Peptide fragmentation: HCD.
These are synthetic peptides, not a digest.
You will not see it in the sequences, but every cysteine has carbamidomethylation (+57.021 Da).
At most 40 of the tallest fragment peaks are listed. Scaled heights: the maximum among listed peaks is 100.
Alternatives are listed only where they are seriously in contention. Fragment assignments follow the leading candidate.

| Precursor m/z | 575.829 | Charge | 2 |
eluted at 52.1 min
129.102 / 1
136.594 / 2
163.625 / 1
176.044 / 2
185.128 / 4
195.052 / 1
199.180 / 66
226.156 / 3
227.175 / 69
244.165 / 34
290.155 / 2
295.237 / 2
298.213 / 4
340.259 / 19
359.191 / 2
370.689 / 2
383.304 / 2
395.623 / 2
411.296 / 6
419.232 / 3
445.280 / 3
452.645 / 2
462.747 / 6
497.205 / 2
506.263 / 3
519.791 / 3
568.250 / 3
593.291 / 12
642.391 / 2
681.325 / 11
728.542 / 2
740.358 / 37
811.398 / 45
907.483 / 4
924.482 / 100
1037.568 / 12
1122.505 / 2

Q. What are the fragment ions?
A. {"y2+ +PK": 244.165, "y3+ +D": 359.191, "y4+ +F": 506.263, "y5+ +S": 593.291, "y6+ +F": 740.358, "y6++": 370.689, "y7+ +A": 811.398, "y8+ +L": 924.482, "y8++": 462.747, "y9+ +L": 1037.568, "b2+ +IL": 227.175, "b3+ +L": 340.259, "b4+ +A": 411.296, "b8+": 907.483, "y1-H2O+": 129.102, "y2-H2O+": 226.156, "a2+": 199.180, "a4+": 383.304, "int. LA": 185.128, "int. LLA": 298.213, "int. LAFS": 419.232, "int. LLAF": 445.280, "int. FSFD": 497.205}

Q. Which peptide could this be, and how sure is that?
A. ILLAFSFDPK 99%